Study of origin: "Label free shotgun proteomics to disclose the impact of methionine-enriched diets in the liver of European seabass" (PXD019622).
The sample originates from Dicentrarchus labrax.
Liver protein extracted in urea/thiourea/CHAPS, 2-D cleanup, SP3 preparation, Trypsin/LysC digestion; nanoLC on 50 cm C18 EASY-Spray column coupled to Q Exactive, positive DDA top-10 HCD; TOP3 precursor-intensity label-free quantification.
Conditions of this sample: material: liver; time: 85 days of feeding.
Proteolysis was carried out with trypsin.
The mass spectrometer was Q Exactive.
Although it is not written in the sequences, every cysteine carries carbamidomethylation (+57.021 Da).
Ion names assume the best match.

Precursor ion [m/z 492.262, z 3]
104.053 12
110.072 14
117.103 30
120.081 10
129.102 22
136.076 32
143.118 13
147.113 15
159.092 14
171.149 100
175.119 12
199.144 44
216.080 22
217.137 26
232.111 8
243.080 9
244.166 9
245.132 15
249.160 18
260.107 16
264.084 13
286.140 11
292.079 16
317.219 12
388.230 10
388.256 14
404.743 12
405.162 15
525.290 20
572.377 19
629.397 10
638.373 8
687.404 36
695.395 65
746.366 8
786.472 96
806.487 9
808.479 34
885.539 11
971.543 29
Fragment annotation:
175.119: y1 +R
388.230: y3 +NV
525.290: y4 +H
638.373: y5 +L
695.395: y6 +G
808.479: y7 +L
404.743: y7++
971.543: y8 +Y
260.107: b2 +VC
232.111: a2
405.162: int(CML)
104.053: Imm-M
110.072: Imm-H
136.076: Imm-Y
Candidates, best first:
* VCMLYLGLHNVR (99%)
Bonds covered: 8 of 11
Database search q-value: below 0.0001
Source protein: Aspartate--tRNA ligase, cytoplasmic (dars1, A0A8C4I1I2)
Organism: Dicentrarchus labrax
Residues the ladder does not order: V1-C2, M3-L4, N10-V11
Probably mixed in: VVVDALAGLK/2 at m/z 492.81, with y1 147.113, b2 199.144, y3 317.219, y4 388.256, y6 572.377, y7 687.404, y8 786.472, y9 885.539